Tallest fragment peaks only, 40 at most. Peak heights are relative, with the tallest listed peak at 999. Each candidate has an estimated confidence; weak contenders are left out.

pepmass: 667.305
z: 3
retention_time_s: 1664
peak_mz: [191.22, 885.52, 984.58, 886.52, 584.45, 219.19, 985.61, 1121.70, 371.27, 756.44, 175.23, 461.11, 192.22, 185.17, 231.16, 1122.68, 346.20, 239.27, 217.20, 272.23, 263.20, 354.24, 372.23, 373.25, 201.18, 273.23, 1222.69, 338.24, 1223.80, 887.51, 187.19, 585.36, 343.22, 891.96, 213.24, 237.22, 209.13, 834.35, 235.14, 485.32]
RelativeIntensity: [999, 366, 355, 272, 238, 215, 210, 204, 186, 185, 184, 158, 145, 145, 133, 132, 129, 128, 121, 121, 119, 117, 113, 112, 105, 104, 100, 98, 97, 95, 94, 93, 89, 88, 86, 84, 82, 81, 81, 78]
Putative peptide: AFDDDDVTHVEGDVNPVR
P(correct): 99%
Mods: none
Elemental formula: C84H126N24O33
Intensity explained: 60%
Bond coverage: 11 of 17
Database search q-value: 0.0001
Protein: Adenylate kinase 9 isoform X2 (413266, A0A7M7MSY7)
Position in protein: 1743-1760
Protein's organism: Apis mellifera
Neutral mass: 1998.893 Da
Residues the ladder does not order: A1-F2, D4-V7, G12-D13, P16-V17
Labelled peaks: 175.23: y1+; 191.22: a2+; 201.18: b2-H2O+; 219.19: b2+; 354.24: y3-NH3+; 371.27: y3+; 485.32: y4+; 584.45: y5+; 585.36: y5+ iso1; 756.44: y7+; 834.35: y15++; 885.52: y8+; 984.58: y9+; 985.61: y9+ iso1; 1121.70: y10+; 1122.68: y10+ iso1; 1222.69: y11+; 1223.80: y11+ iso1

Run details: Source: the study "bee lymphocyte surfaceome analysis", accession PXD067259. Sample origin: Apis mellifera. Sample conditions: material: hemocytes; extract: cell-surface tryptic shaving peptides. Peptides were generated by digestion with trypsin. Instrument: Orbitrap Exploris 240, HCD. Expect fragment mass errors of up to 0.5 m/z.